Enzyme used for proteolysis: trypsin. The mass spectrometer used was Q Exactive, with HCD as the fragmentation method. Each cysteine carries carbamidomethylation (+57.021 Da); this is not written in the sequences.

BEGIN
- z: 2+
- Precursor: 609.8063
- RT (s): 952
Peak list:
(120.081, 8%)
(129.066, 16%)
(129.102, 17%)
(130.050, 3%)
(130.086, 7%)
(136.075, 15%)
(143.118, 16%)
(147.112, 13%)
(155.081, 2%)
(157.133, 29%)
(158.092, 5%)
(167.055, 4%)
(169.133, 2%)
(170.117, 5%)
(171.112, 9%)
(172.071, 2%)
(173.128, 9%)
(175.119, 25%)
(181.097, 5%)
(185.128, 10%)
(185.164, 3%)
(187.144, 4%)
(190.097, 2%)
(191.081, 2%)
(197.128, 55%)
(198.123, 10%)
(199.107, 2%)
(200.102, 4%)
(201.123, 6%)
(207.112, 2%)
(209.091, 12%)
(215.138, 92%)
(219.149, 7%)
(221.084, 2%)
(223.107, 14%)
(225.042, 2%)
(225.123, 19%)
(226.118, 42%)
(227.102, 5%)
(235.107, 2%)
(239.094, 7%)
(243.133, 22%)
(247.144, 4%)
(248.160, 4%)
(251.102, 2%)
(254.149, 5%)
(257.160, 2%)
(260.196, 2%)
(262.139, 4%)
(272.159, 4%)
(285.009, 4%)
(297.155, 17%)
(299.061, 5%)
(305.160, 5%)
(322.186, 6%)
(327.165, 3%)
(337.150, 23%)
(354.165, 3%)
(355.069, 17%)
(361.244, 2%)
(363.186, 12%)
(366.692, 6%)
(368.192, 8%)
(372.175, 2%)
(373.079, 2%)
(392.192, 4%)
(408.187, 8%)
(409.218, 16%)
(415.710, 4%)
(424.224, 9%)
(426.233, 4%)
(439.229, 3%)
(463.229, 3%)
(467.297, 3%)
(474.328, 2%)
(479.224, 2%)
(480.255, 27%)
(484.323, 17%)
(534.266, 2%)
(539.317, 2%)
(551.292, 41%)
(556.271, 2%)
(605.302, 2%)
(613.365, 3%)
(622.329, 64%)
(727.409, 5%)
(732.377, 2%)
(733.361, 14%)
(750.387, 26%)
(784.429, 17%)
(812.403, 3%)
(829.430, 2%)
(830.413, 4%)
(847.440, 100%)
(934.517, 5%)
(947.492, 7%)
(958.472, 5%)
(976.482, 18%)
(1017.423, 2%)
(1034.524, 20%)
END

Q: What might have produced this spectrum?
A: EIEPQAAASFR (confidence 99%)

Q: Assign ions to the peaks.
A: 120.081 (imm(F)), 158.092 (y1-17), 175.119 (y1), 198.123 (internal-PQ-28), 199.107 (internal-EP-28), 200.102 (internal-QA), 207.112 (internal-SF-28), 209.091 (internal-EP-18), 215.138 (a2), 225.123 (b2-18), 226.118 (internal-PQ), 227.102 (internal-EP), 235.107 (internal-SF), 243.133 (b2), 297.155 (internal-PQA), 305.160 (y2-17), 322.186 (y2), 354.165 (b3-18), 366.692 (y7-18^2), 368.192 (internal-PQAA), 372.175 (b3), 392.192 (y3-17), 409.218 (y3), 415.710 (y8-17^2), 424.224 (y8^2), 439.229 (internal-PQAAA), 463.229 (y4-17), 480.255 (y4), 534.266 (y5-17), 551.292 (y5), 605.302 (y6-17), 622.329 (y6), 732.377 (y7-18), 733.361 (y7-17), 750.387 (y7), 829.430 (y8-18), 830.413 (y8-17), 847.440 (y8), 958.472 (y9-18), 976.482 (y9)

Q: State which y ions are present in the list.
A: y1, y2, y3, y4, y5, y6, y7, y8 and y9.

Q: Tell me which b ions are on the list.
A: b2 and b3.

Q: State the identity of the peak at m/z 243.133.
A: mz=243.133; ion=b2; description=the first 2 residues (EI), charge 1+

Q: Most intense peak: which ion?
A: m/z 847.440 = y8; the last 8 residues (PQAAASFR), charge 1+.